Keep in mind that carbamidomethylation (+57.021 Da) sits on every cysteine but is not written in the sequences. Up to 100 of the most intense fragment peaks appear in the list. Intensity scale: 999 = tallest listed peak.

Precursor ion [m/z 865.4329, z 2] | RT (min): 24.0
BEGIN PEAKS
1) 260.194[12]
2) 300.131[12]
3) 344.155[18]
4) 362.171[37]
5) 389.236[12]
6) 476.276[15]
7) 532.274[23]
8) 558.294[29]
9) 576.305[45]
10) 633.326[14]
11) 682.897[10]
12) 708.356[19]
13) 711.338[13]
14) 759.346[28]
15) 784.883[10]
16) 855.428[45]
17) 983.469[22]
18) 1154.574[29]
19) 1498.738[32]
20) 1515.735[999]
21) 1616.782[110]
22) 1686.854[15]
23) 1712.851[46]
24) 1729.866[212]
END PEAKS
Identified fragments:
m/z 260.19: y2
m/z 362.17: int TPY
m/z 389.24: y3
m/z 476.28: y4
m/z 532.27: int PYTGI
m/z 558.29: b5-H2O
m/z 576.31: b5
m/z 633.33: b6
m/z 708.36: y6
m/z 855.43: y7
m/z 1154.57: y10
m/z 1498.74: y13-NH3
m/z 1515.74: y13
m/z 1616.78: y14
m/z 1729.87: precursor
What it could be: {"ITPYTGIEFMTSELK": "firm"}
Error: -7.6 ppm | Explained intensity: 90% | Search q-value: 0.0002 | From protein: Outer membrane autotransporter barrel domain protein (Amuc_0687, B2UPY9) | Position in protein: 909-923 | Taxon: Akkermansia muciniphila | Cleavage: one end was not made by the enzyme

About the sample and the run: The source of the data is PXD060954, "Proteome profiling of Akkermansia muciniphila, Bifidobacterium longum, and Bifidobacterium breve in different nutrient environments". Taxonomy: Akkermansia muciniphila ATCC BAA-835. Enzyme used for proteolysis: trypsin. Instrument for these spectra: timsTOF Pro.